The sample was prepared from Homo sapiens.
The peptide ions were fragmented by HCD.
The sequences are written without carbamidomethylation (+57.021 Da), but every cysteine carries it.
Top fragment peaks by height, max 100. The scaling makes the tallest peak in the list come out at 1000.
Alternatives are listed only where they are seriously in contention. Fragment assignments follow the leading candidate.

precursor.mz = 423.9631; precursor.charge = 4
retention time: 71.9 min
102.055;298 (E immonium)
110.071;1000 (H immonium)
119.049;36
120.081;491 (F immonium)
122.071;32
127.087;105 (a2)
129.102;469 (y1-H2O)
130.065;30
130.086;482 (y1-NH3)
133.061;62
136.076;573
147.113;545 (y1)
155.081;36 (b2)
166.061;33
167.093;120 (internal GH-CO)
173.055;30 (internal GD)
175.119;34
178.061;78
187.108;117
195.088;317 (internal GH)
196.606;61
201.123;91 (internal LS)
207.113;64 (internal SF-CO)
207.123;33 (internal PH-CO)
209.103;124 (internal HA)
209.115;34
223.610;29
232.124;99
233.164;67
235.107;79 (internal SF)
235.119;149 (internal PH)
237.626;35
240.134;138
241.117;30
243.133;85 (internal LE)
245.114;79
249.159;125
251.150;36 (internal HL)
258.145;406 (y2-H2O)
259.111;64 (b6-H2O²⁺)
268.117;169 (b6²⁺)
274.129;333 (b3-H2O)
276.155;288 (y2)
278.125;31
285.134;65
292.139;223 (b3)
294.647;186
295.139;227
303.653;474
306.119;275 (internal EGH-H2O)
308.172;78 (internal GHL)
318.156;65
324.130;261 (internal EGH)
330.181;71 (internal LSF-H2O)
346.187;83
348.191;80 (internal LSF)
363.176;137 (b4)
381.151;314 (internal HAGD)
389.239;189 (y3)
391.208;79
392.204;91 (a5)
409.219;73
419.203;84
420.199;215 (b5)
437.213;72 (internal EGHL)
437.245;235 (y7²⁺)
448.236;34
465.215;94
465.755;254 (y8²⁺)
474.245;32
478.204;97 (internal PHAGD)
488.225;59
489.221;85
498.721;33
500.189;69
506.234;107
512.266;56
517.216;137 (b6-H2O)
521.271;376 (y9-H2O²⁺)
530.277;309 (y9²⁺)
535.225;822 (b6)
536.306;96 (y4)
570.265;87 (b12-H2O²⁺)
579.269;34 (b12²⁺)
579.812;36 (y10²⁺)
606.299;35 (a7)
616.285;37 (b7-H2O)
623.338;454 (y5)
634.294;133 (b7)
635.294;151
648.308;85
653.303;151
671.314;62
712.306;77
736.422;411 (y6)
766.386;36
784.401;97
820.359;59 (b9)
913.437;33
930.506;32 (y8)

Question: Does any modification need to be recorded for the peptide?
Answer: No.

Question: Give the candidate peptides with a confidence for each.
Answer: GPHAGDVEGHLSFLEK
Certainty: 99%
Competing matches: -